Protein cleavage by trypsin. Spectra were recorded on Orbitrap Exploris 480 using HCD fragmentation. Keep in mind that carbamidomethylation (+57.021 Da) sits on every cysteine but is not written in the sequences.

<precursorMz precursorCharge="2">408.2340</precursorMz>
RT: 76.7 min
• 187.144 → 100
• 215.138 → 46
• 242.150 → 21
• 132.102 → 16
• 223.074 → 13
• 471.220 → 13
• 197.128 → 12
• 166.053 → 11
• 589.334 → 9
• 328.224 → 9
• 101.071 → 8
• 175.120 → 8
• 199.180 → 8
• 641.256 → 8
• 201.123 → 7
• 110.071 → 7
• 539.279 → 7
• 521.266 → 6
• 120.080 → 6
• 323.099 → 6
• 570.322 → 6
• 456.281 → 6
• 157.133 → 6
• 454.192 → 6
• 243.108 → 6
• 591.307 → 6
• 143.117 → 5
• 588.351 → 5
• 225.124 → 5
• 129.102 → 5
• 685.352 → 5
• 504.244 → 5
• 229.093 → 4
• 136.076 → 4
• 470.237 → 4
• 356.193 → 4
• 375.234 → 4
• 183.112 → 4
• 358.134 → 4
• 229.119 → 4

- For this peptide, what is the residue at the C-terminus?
  L/I = leucine or isoleucine.

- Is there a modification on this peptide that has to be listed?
  No.

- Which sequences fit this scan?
  TILQNNI
Estimated probability: 99%

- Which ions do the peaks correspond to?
  132.102 = y1 | 215.138 = b2 | 328.224 = b3 | 456.281 = b4 | 570.322 = b5 | 229.119 = y2-NH3 | 470.237 = y4-H2O | 471.220 = y4-NH3 | 197.128 = b2-H2O | 187.144 = a2 | 229.093 = internal NN | 242.150 = internal LQ | 243.108 = internal QN | 356.193 = internal LQN | 101.071 = immonium Q

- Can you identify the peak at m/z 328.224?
  The ion observed at m/z 328.224 is b3. It represents the first 3 residues (TIL), charge 1+.